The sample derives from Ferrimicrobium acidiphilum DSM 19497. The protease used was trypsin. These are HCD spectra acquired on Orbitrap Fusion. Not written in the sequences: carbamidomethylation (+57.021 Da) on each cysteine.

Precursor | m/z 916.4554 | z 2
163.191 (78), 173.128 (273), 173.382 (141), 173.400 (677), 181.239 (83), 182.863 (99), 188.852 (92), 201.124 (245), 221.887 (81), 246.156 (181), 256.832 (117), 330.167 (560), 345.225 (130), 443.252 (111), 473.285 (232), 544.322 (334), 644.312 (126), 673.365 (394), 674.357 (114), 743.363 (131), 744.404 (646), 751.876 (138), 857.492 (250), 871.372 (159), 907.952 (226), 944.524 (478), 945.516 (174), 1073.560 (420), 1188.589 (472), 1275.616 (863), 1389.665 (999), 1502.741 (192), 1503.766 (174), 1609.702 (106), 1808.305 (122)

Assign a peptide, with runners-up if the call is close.
  SIELNSDESLAEAGAVAR, 99%

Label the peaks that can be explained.
m/z 1389.665: y14+
m/z 1275.616: y13+
m/z 744.404: y8+
m/z 330.167: b3+
m/z 944.524: y10+
m/z 1188.589: y12+
m/z 1073.560: y11+
m/z 673.365: y7+
m/z 544.322: y6+
m/z 173.128: a2+
m/z 857.492: y9+
m/z 201.124: b2+
m/z 473.285: y5+
m/z 907.952: precursor-NH3++
m/z 1502.741: y15+
m/z 246.156: y2+
m/z 871.372: b8-NH3+
m/z 751.876: y15++
m/z 743.363: y15-NH3++
m/z 345.225: y3+
m/z 443.252: b4+

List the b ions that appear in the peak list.
b2, b3 and b4.

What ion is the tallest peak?
At m/z 1389.665: y14+, corresponding to the last 14 residues (NSDESLAEAGAVAR), charge 1+.

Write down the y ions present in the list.
y2, y3, y5, y6, y7, y8, y9, y10, y11, y12, y13, y14 and y15.